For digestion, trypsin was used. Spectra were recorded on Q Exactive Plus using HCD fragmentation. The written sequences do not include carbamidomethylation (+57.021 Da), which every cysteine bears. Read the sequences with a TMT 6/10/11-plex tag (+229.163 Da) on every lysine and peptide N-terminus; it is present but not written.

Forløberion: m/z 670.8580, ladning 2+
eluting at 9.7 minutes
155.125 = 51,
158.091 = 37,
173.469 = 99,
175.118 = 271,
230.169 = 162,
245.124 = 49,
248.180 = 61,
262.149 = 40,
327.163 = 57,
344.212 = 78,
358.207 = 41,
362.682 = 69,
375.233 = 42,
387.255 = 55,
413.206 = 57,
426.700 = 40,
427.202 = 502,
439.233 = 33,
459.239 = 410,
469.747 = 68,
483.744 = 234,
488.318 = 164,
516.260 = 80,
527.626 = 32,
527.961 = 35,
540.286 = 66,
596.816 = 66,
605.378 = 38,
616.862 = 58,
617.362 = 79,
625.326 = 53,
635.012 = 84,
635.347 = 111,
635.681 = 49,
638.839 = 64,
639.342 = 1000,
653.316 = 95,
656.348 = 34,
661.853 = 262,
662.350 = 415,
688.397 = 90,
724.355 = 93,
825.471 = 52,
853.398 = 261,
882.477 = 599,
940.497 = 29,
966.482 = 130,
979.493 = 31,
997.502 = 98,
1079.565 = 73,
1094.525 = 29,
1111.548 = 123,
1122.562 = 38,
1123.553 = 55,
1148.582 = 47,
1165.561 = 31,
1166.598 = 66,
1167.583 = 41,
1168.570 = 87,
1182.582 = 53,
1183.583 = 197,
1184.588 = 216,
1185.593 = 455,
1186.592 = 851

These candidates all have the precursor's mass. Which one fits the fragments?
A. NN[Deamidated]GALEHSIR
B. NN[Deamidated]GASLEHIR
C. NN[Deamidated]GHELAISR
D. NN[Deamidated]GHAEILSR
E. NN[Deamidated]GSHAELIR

Result: D, NN[Deamidated]GHAEILSR. Matched fragment ions of the b and y series: 11 for A, 8 for B, 16 for C, 21 for D and 8 for E.

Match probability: 0.99
Assigned peaks: {"y8": 882.477, "b6++": 427.202, "p-NH3++": 662.350, "b2": 459.239, "y1": 175.118, "p-H2O++": 661.853, "b6": 853.398, "b7++": 483.744, "y4": 488.318, "whole tag": 230.169, "b7": 966.482, "y9": 997.502, "b4": 653.316, "b5": 724.355, "y6": 688.397, "b3": 516.260, "y5": 617.362, "b1": 344.212, "b8": 1079.565, "b5++": 362.682, "b8++": 540.286, "b9": 1166.598, "a4": 625.326, "y2-NH3": 245.124, "b9-H2O": 1148.582, "y3": 375.233, "y3-NH3": 358.207, "y2": 262.149, "y1-NH3": 158.091, "y9-H2O": 979.493}